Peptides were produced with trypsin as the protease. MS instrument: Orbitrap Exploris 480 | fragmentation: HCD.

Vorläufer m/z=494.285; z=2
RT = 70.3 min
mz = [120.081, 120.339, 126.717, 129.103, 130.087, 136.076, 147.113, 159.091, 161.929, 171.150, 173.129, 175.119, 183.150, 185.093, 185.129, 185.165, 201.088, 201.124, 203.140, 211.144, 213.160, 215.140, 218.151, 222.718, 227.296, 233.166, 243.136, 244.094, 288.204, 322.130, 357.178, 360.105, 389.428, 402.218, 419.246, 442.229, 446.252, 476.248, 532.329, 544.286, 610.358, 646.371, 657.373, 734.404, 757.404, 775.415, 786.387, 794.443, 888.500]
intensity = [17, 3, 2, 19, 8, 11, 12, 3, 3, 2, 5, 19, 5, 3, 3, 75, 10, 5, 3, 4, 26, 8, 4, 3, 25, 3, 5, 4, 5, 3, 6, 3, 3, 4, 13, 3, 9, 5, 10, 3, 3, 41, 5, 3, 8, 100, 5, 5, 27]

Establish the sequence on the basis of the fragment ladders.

Charge 2+ and m/z 494.285 put the neutral mass of the precursor at 986.555 Da.

y ladder, read from the C-terminal end, beginning with water plus a proton (19.018):
y1 175.119: +156.101 = R
y2 288.204: +113.085 = L/I
y3 419.246: +131.042 = M
y4 532.329: +113.083 = L/I
y5 646.371: +114.042 = N
y6 775.415: +129.044 = E
y7 888.500: +113.085 = L/I
How far from the last y ion to MH+? 99.06 = V

The peptide matched here is VLENIMLR; its mass is calculated as 986.558 Da. Note that the steps do not separate L from I.

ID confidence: confident
Annotation:
175.119  y1+
185.165  a2+
213.160  b2+
215.140  int(LE-CO)
243.136  int(LE)
244.094  int(EN)
288.204  y2+
357.178  int(LEN)
402.218  y3-NH3+
419.246  y3+
532.329  y4+
646.371  y5+
757.404  y6-H2O+
775.415  y6+
888.500  y7+